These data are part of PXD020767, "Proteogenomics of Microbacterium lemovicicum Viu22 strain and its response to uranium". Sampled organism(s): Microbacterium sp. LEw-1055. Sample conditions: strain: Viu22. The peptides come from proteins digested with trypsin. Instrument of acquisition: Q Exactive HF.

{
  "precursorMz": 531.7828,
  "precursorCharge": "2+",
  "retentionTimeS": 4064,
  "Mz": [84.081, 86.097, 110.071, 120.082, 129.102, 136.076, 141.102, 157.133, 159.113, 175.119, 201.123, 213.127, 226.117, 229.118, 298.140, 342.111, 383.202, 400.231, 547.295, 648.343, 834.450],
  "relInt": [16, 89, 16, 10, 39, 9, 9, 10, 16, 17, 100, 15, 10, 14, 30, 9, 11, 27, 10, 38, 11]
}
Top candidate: DLSVTFPQR (0.99)
Mass error: +0.5 ppm | Matched intensity: 73% | Cleavages seen: 5 of 8
Peaks accounted for:
y1: 175.12
y3: 400.23
y4: 547.30
y5: 648.34
y7: 834.45
b2: 229.12
y3-NH3: 383.20
b3-H2O: 298.14
a2: 201.12
internal PQ: 226.12
imm. L/I: 86.10
imm. F: 120.08